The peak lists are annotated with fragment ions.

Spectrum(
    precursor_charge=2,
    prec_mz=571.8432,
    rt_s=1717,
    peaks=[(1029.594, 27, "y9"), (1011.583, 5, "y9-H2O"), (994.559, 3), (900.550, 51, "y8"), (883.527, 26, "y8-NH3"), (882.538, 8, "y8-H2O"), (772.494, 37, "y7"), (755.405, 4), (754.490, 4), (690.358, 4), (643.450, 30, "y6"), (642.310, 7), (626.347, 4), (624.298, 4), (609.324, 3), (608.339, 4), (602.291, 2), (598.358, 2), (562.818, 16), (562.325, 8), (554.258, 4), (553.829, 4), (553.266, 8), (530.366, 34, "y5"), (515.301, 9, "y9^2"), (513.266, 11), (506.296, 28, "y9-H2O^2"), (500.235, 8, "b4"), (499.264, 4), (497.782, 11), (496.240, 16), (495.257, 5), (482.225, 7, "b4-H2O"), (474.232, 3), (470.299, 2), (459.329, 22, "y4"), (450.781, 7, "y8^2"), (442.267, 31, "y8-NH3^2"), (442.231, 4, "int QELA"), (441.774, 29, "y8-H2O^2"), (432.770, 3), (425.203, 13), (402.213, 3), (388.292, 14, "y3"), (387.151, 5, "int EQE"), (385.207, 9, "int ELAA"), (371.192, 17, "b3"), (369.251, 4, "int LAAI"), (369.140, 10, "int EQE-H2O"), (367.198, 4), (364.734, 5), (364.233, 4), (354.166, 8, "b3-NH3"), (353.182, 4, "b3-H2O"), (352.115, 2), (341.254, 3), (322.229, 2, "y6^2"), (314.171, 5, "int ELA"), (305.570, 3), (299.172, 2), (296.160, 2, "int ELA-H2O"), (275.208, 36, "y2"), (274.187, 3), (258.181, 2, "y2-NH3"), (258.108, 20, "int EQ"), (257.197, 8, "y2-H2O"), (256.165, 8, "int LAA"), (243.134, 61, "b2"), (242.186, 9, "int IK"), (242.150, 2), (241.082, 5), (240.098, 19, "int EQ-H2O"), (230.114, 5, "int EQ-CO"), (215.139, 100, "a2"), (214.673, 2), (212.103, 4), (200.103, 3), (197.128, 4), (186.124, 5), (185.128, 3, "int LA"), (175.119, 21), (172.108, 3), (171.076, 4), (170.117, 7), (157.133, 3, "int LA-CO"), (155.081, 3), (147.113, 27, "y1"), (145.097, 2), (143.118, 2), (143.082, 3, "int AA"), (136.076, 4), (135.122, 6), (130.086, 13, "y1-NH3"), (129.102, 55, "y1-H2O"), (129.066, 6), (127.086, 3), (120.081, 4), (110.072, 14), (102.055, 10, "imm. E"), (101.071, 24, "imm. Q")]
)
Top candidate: IEQELAAIKK
P(correct): 99%
Modified residues: none
Molecular formula: C51H91N13O16
Precursor mass error: +1.0 ppm
Intensity explained: 75%
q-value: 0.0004
Species: Mus musculus

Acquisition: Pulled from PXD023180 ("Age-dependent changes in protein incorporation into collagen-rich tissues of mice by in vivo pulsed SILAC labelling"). Sample organism: Mus musculus. Recorded for this sample: treatment: pulsed SILAC heavy lysine diet. Enzymatic digestion was performed using trypsin. Note that fragmentation was by HCD.